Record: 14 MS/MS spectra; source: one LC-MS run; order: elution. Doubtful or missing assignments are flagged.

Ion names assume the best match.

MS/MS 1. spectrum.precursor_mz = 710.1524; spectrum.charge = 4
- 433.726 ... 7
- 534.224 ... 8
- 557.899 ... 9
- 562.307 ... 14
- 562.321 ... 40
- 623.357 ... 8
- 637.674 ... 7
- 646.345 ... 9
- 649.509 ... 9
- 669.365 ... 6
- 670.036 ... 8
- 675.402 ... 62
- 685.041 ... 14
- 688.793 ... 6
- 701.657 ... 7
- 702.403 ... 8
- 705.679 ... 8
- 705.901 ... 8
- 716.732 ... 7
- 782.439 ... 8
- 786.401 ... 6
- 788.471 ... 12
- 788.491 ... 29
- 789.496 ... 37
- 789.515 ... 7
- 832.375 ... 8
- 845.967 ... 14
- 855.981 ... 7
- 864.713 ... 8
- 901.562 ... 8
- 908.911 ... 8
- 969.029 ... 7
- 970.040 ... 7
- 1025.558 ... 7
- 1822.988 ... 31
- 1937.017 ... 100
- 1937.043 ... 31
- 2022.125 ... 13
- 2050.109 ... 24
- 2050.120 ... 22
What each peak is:
  562.32 y5
  646.35 b18^3+
  675.40 y6
  702.40 b13^2+
  705.90 prec-NH3^4+
  788.49 y7
  845.97 b16-H2O^2+
  901.56 y8
  969.03 b18^2+
  1025.56 b19^2+
  1822.99 b17
  1937.02 b18
  2022.13 a19
  2050.11 b19
Rank 1: KVKVEAIGEAHIQASFNNIIISLTNK
P(correct): 0.60

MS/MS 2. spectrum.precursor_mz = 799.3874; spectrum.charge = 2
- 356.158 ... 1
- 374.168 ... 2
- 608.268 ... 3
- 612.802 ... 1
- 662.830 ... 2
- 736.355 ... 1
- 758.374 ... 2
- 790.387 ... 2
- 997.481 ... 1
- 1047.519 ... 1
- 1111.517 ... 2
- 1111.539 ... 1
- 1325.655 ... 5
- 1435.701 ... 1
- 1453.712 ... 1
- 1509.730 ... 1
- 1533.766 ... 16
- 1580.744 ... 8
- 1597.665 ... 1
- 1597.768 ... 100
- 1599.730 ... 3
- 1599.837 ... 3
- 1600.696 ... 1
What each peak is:
  356.16 b4-H2O
  374.17 b4
  608.27 y5
  612.80 y10^2+
  736.36 y6
  790.39 prec-H2O^2+
  997.48 y8
  1047.52 y9-CH4SO
  1111.52 y9
  1325.66 y11
  1435.70 y12-H2O
  1453.71 y12
  1597.77 prec
Rank 1: SGQTLNNFKEM[+15.9949]QGK
P(correct): 0.90
Error: +2.3 ppm
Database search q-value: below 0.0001
Order not shown by the fragments: S1-G2, N7-F8, E10-K14

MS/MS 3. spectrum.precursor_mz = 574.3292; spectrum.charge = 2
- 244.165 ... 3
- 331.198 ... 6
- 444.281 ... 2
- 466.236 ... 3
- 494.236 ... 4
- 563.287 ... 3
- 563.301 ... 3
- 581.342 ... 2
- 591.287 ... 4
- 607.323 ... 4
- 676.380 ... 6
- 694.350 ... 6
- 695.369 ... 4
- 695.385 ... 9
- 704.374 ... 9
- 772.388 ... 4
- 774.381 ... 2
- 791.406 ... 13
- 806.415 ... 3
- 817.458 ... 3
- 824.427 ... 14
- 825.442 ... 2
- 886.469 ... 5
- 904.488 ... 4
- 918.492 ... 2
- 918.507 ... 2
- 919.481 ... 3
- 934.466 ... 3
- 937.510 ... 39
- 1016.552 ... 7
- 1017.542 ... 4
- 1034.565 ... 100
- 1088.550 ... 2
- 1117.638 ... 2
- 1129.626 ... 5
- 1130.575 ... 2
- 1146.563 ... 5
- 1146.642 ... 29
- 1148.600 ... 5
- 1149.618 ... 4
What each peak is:
  244.17 y2
  331.20 y3
  444.28 y4
  494.24 internal-LENH
  581.34 y5
  591.29 internal-PLENH
  676.38 a6
  695.39 y6
  704.37 b6
  806.42 y7-H2O
  817.46 b7
  824.43 y7
  904.49 b8
  937.51 y8
  1016.55 y9-H2O
  1017.54 y9-NH3
  1034.57 y9
Rank 1: IPLENHLSPK
P(correct): 0.99
Error: +3.6 ppm
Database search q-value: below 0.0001
Order not shown by the fragments: P9-K10

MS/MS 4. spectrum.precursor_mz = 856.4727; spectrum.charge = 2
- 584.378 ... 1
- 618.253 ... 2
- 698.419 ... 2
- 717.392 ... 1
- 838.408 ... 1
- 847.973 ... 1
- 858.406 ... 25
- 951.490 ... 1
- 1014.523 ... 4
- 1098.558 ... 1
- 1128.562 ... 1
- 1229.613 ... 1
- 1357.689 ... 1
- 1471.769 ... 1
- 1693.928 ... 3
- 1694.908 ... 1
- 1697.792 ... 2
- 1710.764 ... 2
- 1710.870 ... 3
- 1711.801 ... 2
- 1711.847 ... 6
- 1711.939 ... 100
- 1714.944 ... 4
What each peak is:
  584.38 b6
  698.42 b7
  717.39 y7
  1014.52 y10
  1128.56 y11
  1229.61 y12
  1711.94 prec
Rank 1: KLIGATNPAEAAEGTIR
P(correct): 0.90
Error: +2.6 ppm
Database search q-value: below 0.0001
Order not shown by the fragments: K1-A5, P8-E10, A11-R17

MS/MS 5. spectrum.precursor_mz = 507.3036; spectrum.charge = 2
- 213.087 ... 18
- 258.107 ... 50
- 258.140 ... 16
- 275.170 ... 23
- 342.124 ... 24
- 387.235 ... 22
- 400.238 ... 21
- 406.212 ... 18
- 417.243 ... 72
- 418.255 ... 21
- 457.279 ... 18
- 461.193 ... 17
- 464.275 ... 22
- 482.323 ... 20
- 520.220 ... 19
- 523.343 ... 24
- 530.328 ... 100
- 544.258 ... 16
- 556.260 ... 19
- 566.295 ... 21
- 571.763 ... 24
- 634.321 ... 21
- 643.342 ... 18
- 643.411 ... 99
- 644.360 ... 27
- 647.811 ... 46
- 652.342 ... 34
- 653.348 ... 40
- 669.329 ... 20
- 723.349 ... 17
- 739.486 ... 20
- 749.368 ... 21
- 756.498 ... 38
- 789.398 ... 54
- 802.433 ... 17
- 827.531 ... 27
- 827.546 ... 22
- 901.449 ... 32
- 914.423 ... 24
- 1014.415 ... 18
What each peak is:
  258.11 b3
  275.17 y2
  417.24 y4
  530.33 y5
  643.41 y6
  756.50 y7
  827.53 y8
Rank 1: DAALIIAAQK
P(correct): 0.99
Error: +0.9 ppm
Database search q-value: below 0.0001
Order not shown by the fragments: D1-A2, Q9-K10

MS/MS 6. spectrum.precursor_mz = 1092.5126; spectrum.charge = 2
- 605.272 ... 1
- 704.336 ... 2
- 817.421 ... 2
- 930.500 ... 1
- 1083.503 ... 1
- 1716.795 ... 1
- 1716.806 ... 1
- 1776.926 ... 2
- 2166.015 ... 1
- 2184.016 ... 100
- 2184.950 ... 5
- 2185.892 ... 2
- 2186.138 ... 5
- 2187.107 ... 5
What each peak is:
  605.27 b6
  704.34 b7
  817.42 b8
  930.50 b9
  1083.50 prec-H2O^2+
  1716.81 y15
  2184.02 prec
Rank 1: [-17.0265]-QLGADHVIISTDDSQMEDVK
P(correct): 0.90
Error: +2.5 ppm
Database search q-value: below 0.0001
Order not shown by the fragments: Q1-D5, S10-K20

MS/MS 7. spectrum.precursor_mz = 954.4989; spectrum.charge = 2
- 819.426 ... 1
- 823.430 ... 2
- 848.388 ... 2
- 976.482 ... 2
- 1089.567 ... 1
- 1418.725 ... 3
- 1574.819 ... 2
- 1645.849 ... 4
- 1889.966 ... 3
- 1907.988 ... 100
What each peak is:
  819.43 b8
  823.43 y16^2+
  848.39 y8
  976.48 y9
  1089.57 y10
  1418.73 y13
  1574.82 y15
  1645.85 y16
  1907.99 prec
Rank 1: YVAGVTDIIKNNSGDSVR
P(correct): 0.90
Error: +4.4 ppm
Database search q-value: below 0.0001
Order not shown by the fragments: Y1-V2, G4-V5, T6-I8, N11-R18

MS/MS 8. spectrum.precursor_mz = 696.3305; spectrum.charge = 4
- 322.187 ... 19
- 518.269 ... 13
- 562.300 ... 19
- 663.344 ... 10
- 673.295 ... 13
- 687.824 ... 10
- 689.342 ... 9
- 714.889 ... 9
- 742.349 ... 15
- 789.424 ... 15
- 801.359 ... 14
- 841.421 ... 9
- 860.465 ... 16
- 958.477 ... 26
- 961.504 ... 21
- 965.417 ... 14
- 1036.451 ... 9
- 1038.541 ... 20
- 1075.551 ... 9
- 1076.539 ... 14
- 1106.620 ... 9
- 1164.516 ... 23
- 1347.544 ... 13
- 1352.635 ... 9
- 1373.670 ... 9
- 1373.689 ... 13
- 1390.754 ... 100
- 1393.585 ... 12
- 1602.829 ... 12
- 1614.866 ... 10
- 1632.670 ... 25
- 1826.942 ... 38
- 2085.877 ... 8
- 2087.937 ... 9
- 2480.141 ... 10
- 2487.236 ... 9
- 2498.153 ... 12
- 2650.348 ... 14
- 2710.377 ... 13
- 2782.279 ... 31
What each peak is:
  742.35 y6
  841.42 y7
  1602.83 y14
  1632.67 b15
  2480.14 y23-H2O
  2498.15 y23
  2782.28 prec
Rank 1: HFPGHGDTDTDSHLDLPVVSHDLDR
P(correct): 0.60

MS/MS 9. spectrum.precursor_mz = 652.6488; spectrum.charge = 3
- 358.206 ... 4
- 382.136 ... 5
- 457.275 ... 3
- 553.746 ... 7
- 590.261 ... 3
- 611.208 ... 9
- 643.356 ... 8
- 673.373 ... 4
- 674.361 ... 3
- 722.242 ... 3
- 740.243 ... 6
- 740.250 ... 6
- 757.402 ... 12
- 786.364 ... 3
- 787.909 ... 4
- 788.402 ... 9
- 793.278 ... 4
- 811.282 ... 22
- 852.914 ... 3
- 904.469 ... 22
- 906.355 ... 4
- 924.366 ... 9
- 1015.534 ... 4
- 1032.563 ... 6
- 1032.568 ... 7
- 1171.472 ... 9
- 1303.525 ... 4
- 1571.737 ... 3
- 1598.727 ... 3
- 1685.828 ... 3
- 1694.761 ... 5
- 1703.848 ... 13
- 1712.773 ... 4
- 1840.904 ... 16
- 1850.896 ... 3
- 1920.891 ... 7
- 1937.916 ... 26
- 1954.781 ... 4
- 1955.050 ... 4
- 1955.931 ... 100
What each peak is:
  358.21 y3
  382.14 b3
  457.28 y4
  611.21 b5
  643.36 y5
  673.37 y11^2+
  722.24 b6-H2O
  740.25 b6
  757.40 y6
  787.91 y13^2+
  793.28 b7-H2O
  811.28 b7
  904.47 y7
  906.36 b8-H2O
  924.37 b8
  1015.53 y8-NH3
  1032.56 y8
  1598.73 b13
  1685.83 y14-H2O
  1694.76 b14-H2O
  1703.85 y14
  1712.77 b14
  1840.90 y15
  1955.93 prec
Rank 1: DHENDEAIKFNWVNPK
P(correct): 0.99
Error: +3.7 ppm
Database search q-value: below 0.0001
Order not shown by the fragments: N4-D5, P15-K16

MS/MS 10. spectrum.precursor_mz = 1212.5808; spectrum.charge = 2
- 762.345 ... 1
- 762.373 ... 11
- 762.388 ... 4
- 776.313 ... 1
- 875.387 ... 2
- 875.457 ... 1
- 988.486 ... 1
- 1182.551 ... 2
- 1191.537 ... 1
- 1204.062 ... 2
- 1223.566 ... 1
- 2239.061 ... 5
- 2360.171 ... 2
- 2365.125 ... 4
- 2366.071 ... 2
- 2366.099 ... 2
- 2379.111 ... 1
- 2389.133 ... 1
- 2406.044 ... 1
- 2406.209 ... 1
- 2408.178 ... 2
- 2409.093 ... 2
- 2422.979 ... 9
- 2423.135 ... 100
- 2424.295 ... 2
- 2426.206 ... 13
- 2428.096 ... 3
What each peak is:
  762.37 y7
  776.31 b7
  875.39 b8
  875.46 y8
  1204.06 prec-NH3^2+
  1223.57 y11
  2239.06 y20
Rank 1: ANPTNYDVINVM[+15.9949]NSIPNSTSTR
P(correct): 0.90
Error: +3.4 ppm
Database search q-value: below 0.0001
Order not shown by the fragments: A1-N2, P3-D7, I9-V11, M12-S14, P16-R22

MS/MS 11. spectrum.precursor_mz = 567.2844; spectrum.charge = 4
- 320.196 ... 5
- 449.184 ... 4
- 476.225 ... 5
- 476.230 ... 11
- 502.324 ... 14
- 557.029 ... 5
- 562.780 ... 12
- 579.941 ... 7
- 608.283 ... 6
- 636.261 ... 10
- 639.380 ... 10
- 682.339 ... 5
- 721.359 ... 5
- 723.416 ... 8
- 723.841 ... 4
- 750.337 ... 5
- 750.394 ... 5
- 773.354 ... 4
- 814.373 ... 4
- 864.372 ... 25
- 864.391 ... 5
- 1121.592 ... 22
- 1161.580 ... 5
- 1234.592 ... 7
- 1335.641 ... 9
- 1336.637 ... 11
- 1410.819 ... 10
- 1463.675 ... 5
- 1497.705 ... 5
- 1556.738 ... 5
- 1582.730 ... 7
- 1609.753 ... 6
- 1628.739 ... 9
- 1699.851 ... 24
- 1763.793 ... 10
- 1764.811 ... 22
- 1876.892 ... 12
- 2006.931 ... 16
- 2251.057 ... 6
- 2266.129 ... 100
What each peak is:
  320.20 y5^2+
  476.23 b4
  502.32 y4
  562.78 prec-H2O^4+
  636.26 b5
  639.38 y5
  723.84 b12-H2O^2+
  750.39 y12-H2O^2+
  814.37 b13^2+
  864.37 b7
  1161.58 y9
  1234.59 b10
  1609.75 b13-H2O
  1764.81 b14
  2006.93 b16
  2266.13 prec
Rank 1: RSTMC[+57.0215]LDKIEETYHIELK
P(correct): 0.90
Error: -2.1 ppm
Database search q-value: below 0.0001
Order not shown by the fragments: R1-M4, L6-D7, K8-I9, E11-Y13, I15-E16, L17-K18

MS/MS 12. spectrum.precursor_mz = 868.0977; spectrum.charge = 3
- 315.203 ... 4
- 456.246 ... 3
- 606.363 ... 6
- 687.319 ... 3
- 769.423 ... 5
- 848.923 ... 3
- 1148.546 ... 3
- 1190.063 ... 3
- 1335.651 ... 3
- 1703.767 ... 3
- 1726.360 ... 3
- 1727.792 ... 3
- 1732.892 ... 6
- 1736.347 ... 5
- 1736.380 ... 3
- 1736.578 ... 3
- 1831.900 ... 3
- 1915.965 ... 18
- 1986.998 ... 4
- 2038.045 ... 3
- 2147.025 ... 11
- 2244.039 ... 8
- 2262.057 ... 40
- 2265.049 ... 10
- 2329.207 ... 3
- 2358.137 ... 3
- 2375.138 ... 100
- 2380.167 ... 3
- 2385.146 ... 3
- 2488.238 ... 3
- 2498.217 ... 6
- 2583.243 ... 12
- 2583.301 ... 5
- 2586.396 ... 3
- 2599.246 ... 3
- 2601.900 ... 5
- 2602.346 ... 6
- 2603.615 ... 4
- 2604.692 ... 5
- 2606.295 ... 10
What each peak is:
  315.20 y3
  456.25 b4
  606.36 y5
  687.32 b6
  769.42 y6
  1915.97 y15
  1987.00 y16
  2147.03 y17
  2244.04 y18-H2O
  2262.06 y18
  2358.14 y19-NH3
  2375.14 y19
  2385.15 b19
  2488.24 y20
Rank 1: NIIDC[+57.0215]APNLKEWEYSYYKPAK
P(correct): 0.99
Error: +5.3 ppm
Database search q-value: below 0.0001
Order not shown by the fragments: P7-S15, Y17-K18, A20-K21

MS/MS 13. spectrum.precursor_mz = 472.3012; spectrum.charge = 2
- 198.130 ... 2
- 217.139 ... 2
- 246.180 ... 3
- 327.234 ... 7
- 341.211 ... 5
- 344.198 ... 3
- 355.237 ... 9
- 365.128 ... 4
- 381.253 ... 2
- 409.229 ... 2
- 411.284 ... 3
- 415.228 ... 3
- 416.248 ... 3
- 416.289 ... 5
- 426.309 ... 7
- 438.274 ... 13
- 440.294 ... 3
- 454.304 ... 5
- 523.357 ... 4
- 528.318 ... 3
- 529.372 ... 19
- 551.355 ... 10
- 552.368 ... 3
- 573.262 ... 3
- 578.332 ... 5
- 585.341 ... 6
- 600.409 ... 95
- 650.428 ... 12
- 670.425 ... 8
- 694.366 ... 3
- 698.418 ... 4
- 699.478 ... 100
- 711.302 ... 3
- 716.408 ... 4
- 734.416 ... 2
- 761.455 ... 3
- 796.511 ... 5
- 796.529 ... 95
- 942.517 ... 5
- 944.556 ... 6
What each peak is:
  246.18 y2
  344.20 b3
  355.24 internal-ALGI
  381.25 internal-PVAL
  415.23 b4
  416.29 y4
  438.27 internal-PVALG
  528.32 b5
  529.37 y5
  551.36 internal-PVALGI
  585.34 b6
  600.41 y6
  698.42 b7
  699.48 y7
  796.53 y8
Rank 1: FPVALGIVK
P(correct): 0.99
Error: -2.5 ppm
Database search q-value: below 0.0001
Order not shown by the fragments: V8-K9

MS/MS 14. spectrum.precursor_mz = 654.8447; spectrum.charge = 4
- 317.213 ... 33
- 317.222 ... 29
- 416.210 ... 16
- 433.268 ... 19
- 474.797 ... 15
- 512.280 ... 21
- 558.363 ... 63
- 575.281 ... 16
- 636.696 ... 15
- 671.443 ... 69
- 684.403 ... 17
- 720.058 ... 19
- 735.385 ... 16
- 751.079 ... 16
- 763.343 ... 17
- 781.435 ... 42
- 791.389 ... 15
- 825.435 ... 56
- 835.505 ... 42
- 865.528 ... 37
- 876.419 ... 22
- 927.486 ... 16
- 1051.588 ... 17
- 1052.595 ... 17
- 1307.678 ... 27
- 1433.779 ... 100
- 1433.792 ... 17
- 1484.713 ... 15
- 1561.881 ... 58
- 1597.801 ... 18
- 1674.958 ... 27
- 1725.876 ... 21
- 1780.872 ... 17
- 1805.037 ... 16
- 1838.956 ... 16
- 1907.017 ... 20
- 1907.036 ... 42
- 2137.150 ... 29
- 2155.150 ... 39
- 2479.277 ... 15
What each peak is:
  317.22 y3
  433.27 y9^2+
  558.36 y6
  671.44 y7
  781.44 y16^2+
  865.53 y9
  876.42 b16^2+
  1051.59 y11
  1052.60 y11 M+1
  1433.78 y15
  1561.88 y16
  1674.96 y17
Rank 1: MSNITFTM[+15.9949]IKPDAVADGHIGAILGK
P(correct): 0.50
Other candidates: M[+15.9949]SNITFTMIKPDAVADGHIGAILGK, 0.35

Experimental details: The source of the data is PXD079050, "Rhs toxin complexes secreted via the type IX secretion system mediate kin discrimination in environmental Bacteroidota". Organism(s): Chryseobacterium nematophagum. Overnight culture supernatants were filtered and proteins precipitated with TCA, then digested with trypsin by FASP. Peptides were run by nanoLC on a C18 Aurora column coupled to a timsTOF HT in DDA-PASEF mode. Conditions of this sample: material: culture supernatant (secreted proteins); time: overnight culture; extract: TCA precipitation. Proteins were cut into peptides with trypsin. The spectra were recorded on timsTOF HT.